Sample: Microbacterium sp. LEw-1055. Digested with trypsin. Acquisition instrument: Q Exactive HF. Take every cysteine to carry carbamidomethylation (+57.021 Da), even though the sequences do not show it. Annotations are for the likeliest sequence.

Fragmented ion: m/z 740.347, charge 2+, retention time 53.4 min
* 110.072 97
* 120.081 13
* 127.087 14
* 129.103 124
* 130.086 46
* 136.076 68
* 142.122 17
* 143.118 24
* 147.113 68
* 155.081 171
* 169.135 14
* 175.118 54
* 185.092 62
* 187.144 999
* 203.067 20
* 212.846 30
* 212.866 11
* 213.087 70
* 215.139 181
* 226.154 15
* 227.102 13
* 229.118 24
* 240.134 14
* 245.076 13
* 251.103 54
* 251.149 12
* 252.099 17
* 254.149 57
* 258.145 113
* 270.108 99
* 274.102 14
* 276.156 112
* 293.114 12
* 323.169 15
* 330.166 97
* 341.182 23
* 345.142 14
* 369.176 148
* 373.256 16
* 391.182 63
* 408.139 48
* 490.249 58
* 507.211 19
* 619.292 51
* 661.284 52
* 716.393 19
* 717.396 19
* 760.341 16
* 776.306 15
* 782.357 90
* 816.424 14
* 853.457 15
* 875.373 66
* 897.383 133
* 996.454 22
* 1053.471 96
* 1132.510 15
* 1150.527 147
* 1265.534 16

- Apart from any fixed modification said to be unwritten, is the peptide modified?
  No modifications to list.

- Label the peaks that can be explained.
  147.11 -> y1, 276.16 -> y2, 391.18 -> y3, 490.25 -> y4, 619.29 -> y5, 782.36 -> y6, 897.38 -> y7, 996.45 -> y8, 1053.47 -> y9, 1150.53 -> y10, 215.14 -> b2, 330.17 -> b3, 129.10 -> y1-H2O, 130.09 -> y1-NH3, 258.15 -> y2-H2O, 1132.51 -> y10-H2O, 187.14 -> a2, 127.09 -> internal-PG-CO, 155.08 -> internal-PG, 185.09 -> internal-DP-CO, 213.09 -> internal-DP, 229.12 -> internal-LD, 245.08 -> internal-DE, 254.15 -> internal-PGV, 270.11 -> internal-DPG, 293.11 -> internal-YE, 369.18 -> internal-DPGV, 408.14 -> internal-DYE, 507.21 -> internal-VDYE, 661.28 -> internal-PGVDYE, 136.08 -> immonium Y

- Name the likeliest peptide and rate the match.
  TLDPGVDYEVDEK (confidence 0.99)

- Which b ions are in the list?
  b2 and b3.

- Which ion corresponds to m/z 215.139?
  That peak, m/z 215.139, is b2: the first 2 residues (TL), charge 1+.